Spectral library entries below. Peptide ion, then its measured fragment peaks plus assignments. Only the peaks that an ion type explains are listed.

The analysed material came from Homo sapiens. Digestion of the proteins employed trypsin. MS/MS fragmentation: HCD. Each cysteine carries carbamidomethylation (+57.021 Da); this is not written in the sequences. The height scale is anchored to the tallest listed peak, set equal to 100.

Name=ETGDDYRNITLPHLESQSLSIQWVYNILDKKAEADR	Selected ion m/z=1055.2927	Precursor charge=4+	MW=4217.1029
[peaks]
  110.073 [13] imm. H
  136.078 [11] imm. Y
  159.094 [44] imm. W
  175.121 [46] y1
  207.127 [19] internal PH-CO
  235.122 [29] internal PH
  361.187 [18] y3
  409.236 [47] y7^2+
  477.254 [11] internal PHLE
  561.271 [35] y5
  689.366 [28] y6
  718.391 [14] y12^2+
  756.868 [39] b13^2+
  813.408 [16] b14^2+
  813.909 [19] b14^2+ isotope
  817.465 [40] y7
  877.933 [27] b15^2+
  932.493 [31] y8
  1020.492 [12] b18-NH3^2+
  1025.059 [18] y17^2+
  1045.578 [44] y9
  1050.798 [15] precursor-H2O^4+
  1051.048 [49] precursor-NH3^4+
  1051.296 [72] precursor-NH3^4+ isotope
  1051.546 [77] precursor-NH3^4+ 2nd isotope
  1081.604 [11] y18^2+
  1085.539 [12] b19^2+
  1120.050 [17] b20-H2O^2+
  1120.553 [26] b20-NH3^2+
  1125.124 [14] y19^2+
  1129.056 [14] b20^2+
  1147.512 [12] b10-H2O
  1158.665 [13] y10
  1165.529 [18] b10
  1177.080 [12] b21-NH3^2+
  1232.664 [22] y21^2+
  1250.621 [42] a11
  1260.599 [20] b11-H2O
  1272.708 [20] y11
  1278.616 [100] b11
  1297.194 [28] y22^2+
  1353.730 [12] y23^2+
  1354.229 [29] y23^2+ isotope
  1435.775 [41] y12
  1534.835 [12] y13
Confidence: firm

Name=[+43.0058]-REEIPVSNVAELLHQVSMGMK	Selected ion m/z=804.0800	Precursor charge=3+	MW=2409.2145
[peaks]
  129.102 [20] y1-H2O
  130.086 [19] y1-NH3
  147.113 [34] y1
  201.087 [8] internal AE
  202.082 [13] internal SN
  266.125 [17] internal HQ
  278.153 [14] y2
  334.672 [31] b5^2+
  365.195 [10] internal HQV
  384.206 [16] b6^2+
  398.204 [11] internal PVSN
  441.172 [12] b3-NH3
  458.201 [15] b3
  459.221 [33] y8^2+
  466.216 [10] y4
  475.737 [17] b8-H2O^2+
  484.743 [8] b8^2+
  497.272 [8] internal PVSNV
  515.762 [9] y9^2+
  534.278 [29] b9^2+
  553.247 [29] y5
  569.797 [8] b10^2+
  571.284 [100] b4
  652.316 [34] y6
  762.365 [9] y7-H2O
  763.348 [16] y7-NH3
  767.406 [34] b6
  780.376 [38] y7
  798.404 [17] precursor-NH3^3+
  815.937 [11] b14^2+
  836.425 [14] b7-H2O
  854.439 [22] b7
  871.451 [9] b15-NH3^2+
  879.962 [19] b15^2+
  917.433 [72] y8
  951.453 [22] b8-NH3
  968.481 [73] b8
  973.013 [7] b17^2+
  1030.518 [33] y9
  1039.550 [8] a9
  1058.530 [11] b19-NH3^2+
  1067.038 [11] b19^2+
  1067.552 [16] b9
  1138.592 [9] b10
  1143.600 [18] y10
  1250.605 [16] b11-NH3
  1267.632 [30] b11
  1272.643 [22] y11
  1343.680 [25] y12
  1363.692 [8] b12-NH3
  1380.716 [13] b12
  1465.813 [7] a13
  1476.771 [11] b13-NH3
  1493.799 [24] b13
Confidence: firm